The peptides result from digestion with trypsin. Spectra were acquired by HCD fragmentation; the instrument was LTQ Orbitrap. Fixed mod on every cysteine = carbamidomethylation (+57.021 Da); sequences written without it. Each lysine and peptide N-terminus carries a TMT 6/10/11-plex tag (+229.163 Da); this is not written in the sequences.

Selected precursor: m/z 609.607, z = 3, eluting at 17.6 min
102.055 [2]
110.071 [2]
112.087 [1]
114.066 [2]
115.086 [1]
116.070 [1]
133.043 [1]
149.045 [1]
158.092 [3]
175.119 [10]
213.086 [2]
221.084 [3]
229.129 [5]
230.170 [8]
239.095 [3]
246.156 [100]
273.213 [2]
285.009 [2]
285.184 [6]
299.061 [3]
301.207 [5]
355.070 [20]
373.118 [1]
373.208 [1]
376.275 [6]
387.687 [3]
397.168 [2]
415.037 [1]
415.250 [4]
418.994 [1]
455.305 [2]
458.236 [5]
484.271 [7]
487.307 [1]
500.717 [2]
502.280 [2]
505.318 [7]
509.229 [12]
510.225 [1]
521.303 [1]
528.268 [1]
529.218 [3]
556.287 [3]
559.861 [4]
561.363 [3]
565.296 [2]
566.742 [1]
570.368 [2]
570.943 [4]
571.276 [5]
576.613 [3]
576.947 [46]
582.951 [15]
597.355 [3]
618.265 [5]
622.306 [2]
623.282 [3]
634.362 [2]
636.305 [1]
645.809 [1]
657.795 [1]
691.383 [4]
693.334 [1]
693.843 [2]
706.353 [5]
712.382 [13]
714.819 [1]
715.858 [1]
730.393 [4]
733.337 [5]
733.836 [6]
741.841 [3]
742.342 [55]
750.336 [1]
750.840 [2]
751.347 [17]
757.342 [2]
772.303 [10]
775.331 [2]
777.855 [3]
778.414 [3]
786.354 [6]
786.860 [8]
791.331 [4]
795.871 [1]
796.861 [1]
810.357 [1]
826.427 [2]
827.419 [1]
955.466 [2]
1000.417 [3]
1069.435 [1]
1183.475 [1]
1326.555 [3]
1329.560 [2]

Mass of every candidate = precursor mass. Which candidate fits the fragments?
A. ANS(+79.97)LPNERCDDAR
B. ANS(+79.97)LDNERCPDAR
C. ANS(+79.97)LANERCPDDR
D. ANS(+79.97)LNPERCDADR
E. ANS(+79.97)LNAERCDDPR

It's B: ANS(+79.97)LDNERCPDAR. Compare the matched b and y ions: 7 for A, 12 for B, 5 for C, 5 for D and 5 for E.

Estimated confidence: 99%
Matched peaks:
102.055,immonium E
112.087,immonium R-NH3
133.043,immonium C(cam)
158.092,y1-NH3
175.119,y1
213.086,PD internal
229.129,y2-NH3
230.170,cleaved tag
246.156,y2
273.213,a1
301.207,b1
373.118,CPD internal
387.687,y6^2
415.250,b2
458.236,y4
484.271,b3-H3PO4
500.717,y8-NH3^2
509.229,y8^2
529.218,RCPD internal
556.287,b8-H3PO4^2
566.742,y9^2
576.947,precursor-H3PO4^3
597.355,b4-H3PO4
618.265,y5
623.282,y10^2
636.305,b9-H3PO4^2
657.795,y11-H3PO4^2
712.382,b5-H3PO4
714.819,y12-H3PO4^2
742.342,b11-H3PO4^2
757.342,y6-NH3
777.855,b12-H3PO4^2
791.331,b11^2
810.357,b5
826.427,b6-H3PO4
955.466,b7-H3PO4
1000.417,y8-NH3